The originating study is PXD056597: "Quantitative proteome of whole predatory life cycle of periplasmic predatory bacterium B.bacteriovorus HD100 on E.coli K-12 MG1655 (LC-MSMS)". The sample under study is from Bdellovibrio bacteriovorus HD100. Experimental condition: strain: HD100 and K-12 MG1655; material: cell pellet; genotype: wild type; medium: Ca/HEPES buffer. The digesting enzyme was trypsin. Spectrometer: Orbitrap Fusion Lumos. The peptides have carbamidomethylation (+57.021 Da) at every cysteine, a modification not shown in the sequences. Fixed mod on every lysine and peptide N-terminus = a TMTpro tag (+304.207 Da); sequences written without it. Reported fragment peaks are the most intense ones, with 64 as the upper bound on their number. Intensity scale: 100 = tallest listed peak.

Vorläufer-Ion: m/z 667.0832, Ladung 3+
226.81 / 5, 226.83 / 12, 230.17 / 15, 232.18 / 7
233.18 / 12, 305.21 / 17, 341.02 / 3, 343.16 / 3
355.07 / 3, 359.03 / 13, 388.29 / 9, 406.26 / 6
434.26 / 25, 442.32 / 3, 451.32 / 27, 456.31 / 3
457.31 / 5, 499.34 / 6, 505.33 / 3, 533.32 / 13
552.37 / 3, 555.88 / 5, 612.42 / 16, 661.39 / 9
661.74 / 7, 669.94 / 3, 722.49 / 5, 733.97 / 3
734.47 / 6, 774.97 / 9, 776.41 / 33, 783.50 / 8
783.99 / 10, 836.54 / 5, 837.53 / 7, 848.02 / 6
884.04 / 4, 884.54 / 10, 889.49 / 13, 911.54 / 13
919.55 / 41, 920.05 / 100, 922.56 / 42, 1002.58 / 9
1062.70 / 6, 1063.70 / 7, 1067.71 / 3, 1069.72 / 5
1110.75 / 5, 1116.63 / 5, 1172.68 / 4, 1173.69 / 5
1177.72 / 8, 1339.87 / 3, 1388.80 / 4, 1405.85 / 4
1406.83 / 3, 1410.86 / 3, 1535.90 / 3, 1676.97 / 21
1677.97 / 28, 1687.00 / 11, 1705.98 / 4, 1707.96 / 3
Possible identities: {"EVQDLLNKK": "99%"}
Modified residues: only the fixed ones | Elemental formula: C71[13C]21H158N16[15N]6O25 | Calculated mass: 1998.2295 Da | Precursor mass error: -0.9 ppm | Bond coverage: 8 of 8 | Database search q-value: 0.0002 | Species: Bdellovibrio bacteriovorus | Observed mass: 1998.228 Da
Peak assignments: tag ion = 305.21, int VQD = 343.16, a1 = 406.26, b1 = 434.26, y2 2+ = 442.32, y1 = 451.32, y3 2+ = 499.34, a2 = 505.33, b2 = 533.32, y4 2+ = 555.88, y5 2+ = 612.42, b3 = 661.39, y6 2+ = 669.94, y7 2+ = 733.97, b8 2+ = 774.97, b4 = 776.41, y8 2+ = 783.50, y8 2+ isotope = 783.99, b5 = 889.49, b6 = 1002.58, y4 = 1110.75, b7 = 1116.63